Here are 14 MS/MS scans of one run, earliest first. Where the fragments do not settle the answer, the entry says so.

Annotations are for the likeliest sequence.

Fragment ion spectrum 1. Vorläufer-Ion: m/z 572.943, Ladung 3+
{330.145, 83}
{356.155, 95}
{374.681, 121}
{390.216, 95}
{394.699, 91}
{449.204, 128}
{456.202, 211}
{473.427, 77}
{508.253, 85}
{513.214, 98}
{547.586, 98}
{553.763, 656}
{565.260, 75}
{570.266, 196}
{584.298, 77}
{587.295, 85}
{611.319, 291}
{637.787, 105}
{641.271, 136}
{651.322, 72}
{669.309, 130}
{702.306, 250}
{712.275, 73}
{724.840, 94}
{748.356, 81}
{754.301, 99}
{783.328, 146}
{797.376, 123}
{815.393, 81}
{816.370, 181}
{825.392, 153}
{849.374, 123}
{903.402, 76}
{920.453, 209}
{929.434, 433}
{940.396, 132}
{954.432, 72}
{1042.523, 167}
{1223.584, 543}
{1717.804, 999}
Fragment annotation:
ion	m/z
y6	748.356
y6^2	374.681
y8	920.453
b4	456.202
b5	513.214
b7	669.309
b8	797.376
b11^2	553.763
y8-17	903.402
y14-17^2	724.840
b13-17^2	637.787
Possible identities:
#1 H(cam)GFGGVGQATHGQHNR | long shot, 30%
#2 (cam)-HGFGGVGQATHGQHNR | long shot, 10%
Too few site-determining ions to place the modification firmly.

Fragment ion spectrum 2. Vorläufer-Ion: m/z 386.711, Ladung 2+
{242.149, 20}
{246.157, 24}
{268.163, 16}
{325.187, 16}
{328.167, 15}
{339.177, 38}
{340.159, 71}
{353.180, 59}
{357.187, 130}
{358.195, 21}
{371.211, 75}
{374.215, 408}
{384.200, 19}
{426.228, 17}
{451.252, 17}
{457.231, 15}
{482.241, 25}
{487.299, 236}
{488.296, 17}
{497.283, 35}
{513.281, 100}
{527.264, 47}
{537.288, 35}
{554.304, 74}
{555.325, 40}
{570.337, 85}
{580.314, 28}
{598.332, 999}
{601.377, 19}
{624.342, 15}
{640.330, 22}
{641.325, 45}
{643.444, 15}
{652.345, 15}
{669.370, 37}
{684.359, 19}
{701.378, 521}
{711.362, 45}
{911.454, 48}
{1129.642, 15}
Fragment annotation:
ion	m/z
y2	246.157
y3	374.215
y4	487.299
y5	570.337
y6	701.378
b5	527.264
y3-17	357.187
internal IQ	242.149
internal T(-h2o)IQ	325.187
internal MT(-h2o)I	328.167
Possible identities:
#1 AMT(-h2o)IQAR | very likely, 90%
Bond coverage: 5 of 6
Order taken from the database: A6-R7

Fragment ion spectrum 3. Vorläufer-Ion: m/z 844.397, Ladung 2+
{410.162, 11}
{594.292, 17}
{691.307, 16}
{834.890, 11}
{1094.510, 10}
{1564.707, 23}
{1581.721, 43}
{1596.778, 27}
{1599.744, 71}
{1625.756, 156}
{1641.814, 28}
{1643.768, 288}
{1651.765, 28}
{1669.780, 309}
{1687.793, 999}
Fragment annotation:
ion	m/z
y5	594.292
b3	410.162
b9	1094.510
y6-17	691.307
p	1687.793
Possible identities:
#1 QKETQDLLNSC(cam)TVK + an aluminium ion in place of three protons (+23.958 Da) (site open) | toss-up, 40%

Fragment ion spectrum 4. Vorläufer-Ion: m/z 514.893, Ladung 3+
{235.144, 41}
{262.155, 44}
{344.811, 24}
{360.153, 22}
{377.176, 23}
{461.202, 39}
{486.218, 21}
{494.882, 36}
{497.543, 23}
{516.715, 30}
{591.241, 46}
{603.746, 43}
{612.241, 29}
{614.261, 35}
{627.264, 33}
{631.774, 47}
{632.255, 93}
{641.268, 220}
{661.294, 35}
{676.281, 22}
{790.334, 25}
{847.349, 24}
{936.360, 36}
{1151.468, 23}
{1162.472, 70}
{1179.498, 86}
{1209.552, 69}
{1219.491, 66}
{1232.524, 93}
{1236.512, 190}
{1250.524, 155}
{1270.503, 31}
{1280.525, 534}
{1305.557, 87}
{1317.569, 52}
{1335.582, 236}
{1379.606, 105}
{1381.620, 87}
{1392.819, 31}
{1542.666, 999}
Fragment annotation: none
Possible identities: unidentified

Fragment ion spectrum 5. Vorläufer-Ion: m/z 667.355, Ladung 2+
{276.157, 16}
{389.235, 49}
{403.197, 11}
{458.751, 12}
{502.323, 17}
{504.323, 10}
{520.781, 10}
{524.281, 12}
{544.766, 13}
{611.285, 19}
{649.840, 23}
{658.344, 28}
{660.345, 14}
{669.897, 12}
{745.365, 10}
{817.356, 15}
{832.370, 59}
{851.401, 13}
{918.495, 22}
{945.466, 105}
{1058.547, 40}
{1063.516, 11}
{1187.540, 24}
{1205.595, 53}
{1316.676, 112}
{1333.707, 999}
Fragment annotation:
ion	m/z
y2	276.157
y3	389.235
y4	502.323
y8	918.495
y11	1205.595
b8	832.370
b9	945.466
b10	1058.547
b10-18^2	520.781
p-18^2	658.344
Possible identities:
#1 KGETYN(-nh3)GVLLEK | long shot, 35%

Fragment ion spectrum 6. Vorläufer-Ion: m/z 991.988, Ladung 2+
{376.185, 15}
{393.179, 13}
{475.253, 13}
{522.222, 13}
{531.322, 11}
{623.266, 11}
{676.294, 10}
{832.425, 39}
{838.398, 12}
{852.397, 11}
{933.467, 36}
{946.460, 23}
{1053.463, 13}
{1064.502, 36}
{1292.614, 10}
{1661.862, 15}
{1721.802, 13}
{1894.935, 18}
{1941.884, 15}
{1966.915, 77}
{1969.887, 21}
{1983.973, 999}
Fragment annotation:
ion	m/z
y5	531.322
y8	832.425
y9	946.460
Possible identities:
#1 TKETTEFTVNGQ(deam)DALATR | toss-up, 40%
#2 TKETTEFTVN(deam)GQDALATR | long shot, 15%
Too few site-determining ions to place the modification firmly.

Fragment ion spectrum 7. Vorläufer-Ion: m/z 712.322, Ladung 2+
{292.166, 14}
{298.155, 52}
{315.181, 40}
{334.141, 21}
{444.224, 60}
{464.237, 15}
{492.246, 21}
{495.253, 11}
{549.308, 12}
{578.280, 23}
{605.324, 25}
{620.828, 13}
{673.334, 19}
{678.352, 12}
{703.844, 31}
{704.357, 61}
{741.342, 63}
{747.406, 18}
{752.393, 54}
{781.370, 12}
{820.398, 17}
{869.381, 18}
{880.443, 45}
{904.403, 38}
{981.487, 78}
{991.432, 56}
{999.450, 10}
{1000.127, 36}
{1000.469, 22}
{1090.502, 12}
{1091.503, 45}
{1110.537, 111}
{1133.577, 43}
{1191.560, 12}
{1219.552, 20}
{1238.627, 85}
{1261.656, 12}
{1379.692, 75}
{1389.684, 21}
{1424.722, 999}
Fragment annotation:
ion	m/z
y4	464.237
y5	578.280
y6	741.342
y7	904.403
y8	991.432
y9	1090.502
y10	1219.552
b3	334.141
Possible identities:
#1 GFEVSYYNSETK | very likely, 90%
Bond coverage: 7 of 11
From protein: TonB-linked outer membrane protein, SusC/RagA family (SAMN05444388_10228, A0A1M5IBV6)
Taxon: Flavobacterium johnsoniae
Peptide ends: one end was not made by the enzyme
Order taken from the database: G1-F2, S9-K12

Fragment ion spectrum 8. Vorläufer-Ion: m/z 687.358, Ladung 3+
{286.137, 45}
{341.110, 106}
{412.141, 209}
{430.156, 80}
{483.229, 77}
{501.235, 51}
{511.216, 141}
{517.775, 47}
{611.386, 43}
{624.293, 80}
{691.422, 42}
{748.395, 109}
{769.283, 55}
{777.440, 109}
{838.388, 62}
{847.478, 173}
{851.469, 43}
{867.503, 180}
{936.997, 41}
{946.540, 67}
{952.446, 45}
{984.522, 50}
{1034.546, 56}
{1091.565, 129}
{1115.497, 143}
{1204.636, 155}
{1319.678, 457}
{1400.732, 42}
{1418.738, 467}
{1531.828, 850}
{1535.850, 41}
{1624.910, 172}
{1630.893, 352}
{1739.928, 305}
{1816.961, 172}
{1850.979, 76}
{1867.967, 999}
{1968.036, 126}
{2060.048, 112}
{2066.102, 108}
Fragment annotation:
ion	m/z
y5	611.386
y9	1034.546
y9^2	517.775
y10	1091.565
y11	1204.636
y12	1319.678
y13	1418.738
y14	1531.828
y15	1630.893
y16^2	851.469
y17	1816.961
b4	430.156
y13-18	1400.732
b3-18	341.110
b4-18	412.141
b5-18	511.216
b6-18	624.293
b8-18	838.388
p	2060.048
Possible identities:
#1 ENDAVLVDLGN(deam)GNHHIITK | likely, 70%
#2 ENDAVLVDLGNGN(deam)HHIITK | long shot, 20%
Too few site-determining ions to place the modification firmly.

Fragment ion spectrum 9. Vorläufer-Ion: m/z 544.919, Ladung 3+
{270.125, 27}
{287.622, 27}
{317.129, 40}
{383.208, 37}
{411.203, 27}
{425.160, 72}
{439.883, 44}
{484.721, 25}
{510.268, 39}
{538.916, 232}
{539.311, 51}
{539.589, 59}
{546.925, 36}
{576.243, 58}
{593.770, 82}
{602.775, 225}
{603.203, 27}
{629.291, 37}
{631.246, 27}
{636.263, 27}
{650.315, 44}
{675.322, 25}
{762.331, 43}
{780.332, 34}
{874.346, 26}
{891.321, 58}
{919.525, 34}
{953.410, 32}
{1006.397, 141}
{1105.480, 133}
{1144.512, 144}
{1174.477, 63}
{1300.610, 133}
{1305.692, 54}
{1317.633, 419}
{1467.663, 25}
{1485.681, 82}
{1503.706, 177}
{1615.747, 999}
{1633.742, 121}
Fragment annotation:
ion	m/z
y9	1006.397
y10	1105.480
y11^2	602.775
y12	1317.633
y12^3	439.883
y13	1503.706
b6	780.332
b10	1174.477
y11-18^2	593.770
y12-17	1300.610
y12-18^2	650.315
y13-18	1485.681
b3-18	411.203
b4-18	510.268
b11-17^2	636.263
p-18^3	538.916
Possible identities:
#1 EWIVVDAEGHNLGR and a calcium ion in place of two protons (+37.947 Da), position not fixed by the fragments | very likely, 90%
From protein: Large ribosomal subunit protein uL13 (rplM, A0A1M5GAA6)
Taxon: Flavobacterium johnsoniae

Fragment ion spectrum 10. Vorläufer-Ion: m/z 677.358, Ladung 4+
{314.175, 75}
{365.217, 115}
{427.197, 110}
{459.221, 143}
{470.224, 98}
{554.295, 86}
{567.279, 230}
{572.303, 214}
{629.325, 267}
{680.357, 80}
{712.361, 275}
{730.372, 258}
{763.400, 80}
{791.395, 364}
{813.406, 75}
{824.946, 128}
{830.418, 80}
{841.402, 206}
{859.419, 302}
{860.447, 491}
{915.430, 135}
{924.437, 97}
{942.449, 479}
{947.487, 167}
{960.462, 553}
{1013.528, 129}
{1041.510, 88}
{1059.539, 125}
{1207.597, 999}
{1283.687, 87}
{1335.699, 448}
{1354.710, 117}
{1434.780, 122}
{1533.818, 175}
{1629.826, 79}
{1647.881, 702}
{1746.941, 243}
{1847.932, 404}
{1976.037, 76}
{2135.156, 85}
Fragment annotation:
ion	m/z
y3	365.217
y5	567.279
y6	680.357
y7	763.400
y8	860.447
y9	947.487
y11	1207.597
y12	1335.699
y13	1434.780
y14	1533.818
y15	1647.881
y16	1746.941
y20^3	712.361
b4	459.221
b5	572.303
b6	629.325
b7	730.372
b8	859.419
b9	960.462
b10	1059.539
b5-18	554.295
b8-18	841.402
b9-18	942.449
b10-18	1041.510
b13-17	1354.710
Possible identities:
#1 KNESIGTETVNVVKPYSPT(-h2o)ISDAFK | very likely, 90%
Bond coverage: 17 of 24
From protein: TonB-dependent receptor (SAMN05444388_10613, A0A1M5PR17)
Taxon: Flavobacterium johnsoniae
Order taken from the database: K1-S4, P15-Y16, S21-D22, A23-K25

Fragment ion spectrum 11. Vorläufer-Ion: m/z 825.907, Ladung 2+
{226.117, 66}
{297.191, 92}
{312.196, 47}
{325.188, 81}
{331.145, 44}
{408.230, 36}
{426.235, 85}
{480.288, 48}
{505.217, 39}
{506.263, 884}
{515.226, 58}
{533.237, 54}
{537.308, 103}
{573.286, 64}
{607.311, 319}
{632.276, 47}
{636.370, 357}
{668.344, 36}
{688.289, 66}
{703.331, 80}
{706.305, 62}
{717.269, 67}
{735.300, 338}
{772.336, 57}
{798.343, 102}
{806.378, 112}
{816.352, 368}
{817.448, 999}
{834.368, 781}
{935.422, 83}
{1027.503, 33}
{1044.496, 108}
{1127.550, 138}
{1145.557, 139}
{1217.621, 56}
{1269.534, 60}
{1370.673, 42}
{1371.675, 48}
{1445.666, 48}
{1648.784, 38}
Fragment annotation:
ion	m/z
y5	506.263
y6	607.311
y8	817.448
b3	331.145
b5	533.237
b7	735.300
b8	834.368
b11	1145.557
b14	1370.673
b5-18	515.226
b8-18	816.352
b11-18	1127.550
a8	806.378
internal PAGV	325.188
internal PITPAG	537.308
b14 13C	1371.675
Possible identities:
#1 MAQTTSDVPITPAGVY | very likely, 90%
Bond coverage: 7 of 15
From protein: Outer membrane protein beta-barrel domain-containing protein (Fjoh_1311, A5FKD0)
Taxon: Flavobacterium johnsoniae
Peptide ends: one end was not made by the enzyme
Order taken from the database: M1-Q3, S6-D7, P9-I10, P12-G14, V15-Y16

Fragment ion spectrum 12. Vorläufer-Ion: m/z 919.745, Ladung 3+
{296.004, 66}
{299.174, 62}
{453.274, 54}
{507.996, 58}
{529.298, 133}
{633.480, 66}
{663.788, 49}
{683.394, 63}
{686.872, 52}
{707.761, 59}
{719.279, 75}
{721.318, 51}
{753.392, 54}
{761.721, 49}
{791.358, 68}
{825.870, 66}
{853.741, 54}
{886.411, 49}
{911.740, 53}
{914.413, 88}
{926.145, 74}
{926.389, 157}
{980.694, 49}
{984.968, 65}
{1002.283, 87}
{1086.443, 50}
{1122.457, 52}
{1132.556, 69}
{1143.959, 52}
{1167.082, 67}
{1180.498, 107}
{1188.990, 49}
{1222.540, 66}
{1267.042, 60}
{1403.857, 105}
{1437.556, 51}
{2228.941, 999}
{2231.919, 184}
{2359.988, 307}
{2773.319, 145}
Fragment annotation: none
Possible identities: not identified

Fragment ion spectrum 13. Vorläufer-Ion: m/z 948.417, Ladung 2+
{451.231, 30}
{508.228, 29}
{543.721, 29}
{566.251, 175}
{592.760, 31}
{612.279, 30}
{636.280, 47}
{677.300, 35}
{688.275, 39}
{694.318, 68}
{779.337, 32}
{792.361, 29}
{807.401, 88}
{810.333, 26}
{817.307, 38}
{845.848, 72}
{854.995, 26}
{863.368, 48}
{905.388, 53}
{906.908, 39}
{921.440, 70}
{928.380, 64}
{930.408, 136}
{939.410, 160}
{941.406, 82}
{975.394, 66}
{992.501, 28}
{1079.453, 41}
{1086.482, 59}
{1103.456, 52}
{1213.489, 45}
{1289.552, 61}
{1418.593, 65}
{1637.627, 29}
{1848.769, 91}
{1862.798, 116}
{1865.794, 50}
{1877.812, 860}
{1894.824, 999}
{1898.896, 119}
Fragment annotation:
ion	m/z
y3	451.231
y4	566.251
y5	694.318
y6	807.401
y7	921.440
y11	1289.552
y15^2	863.368
b8	817.307
b10	975.394
y5-17	677.300
y12-18	1418.593
y14-17	1637.627
p-18^2	939.410
Possible identities:
#1 AVASMFGESANLQDFER with an aluminium ion in place of three protons (+23.958 Da) (unlocalised) | very likely, 90%
From protein: DUF3300 domain-containing protein (SAMN05444388_102334, A0A1M5J0N9)
Taxon: Flavobacterium johnsoniae

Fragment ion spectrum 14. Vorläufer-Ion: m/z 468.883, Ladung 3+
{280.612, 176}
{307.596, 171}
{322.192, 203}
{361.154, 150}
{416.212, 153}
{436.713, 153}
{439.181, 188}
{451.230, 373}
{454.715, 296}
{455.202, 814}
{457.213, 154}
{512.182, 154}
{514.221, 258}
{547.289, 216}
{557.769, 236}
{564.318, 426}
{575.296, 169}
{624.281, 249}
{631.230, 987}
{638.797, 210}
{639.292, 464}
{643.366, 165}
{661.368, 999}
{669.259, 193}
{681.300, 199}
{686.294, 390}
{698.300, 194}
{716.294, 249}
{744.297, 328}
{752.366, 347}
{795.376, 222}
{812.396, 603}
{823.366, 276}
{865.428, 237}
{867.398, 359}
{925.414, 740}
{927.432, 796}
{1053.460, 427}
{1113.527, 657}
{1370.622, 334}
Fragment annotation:
ion	m/z
y2	322.192
y3	451.230
y4	564.318
y5	661.368
y7	927.432
y9	1113.527
y10^2	638.797
b6	744.297
y4-17	547.289
y5-18	643.366
y7-18^2	455.202
b3-18	361.154
a6	716.294
Possible identities:
#1 QYSVDLPIEFR and a calcium ion in place of two protons (+37.947 Da), position not fixed by the fragments | very likely, 90%

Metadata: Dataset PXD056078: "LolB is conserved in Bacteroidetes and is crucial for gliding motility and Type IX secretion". This sample is of Flavobacterium johnsoniae origin. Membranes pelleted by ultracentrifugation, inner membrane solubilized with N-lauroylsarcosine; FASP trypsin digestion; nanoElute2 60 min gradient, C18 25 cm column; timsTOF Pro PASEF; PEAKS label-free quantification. Protein cleavage by trypsin. Analysis was carried out on timsTOF Pro.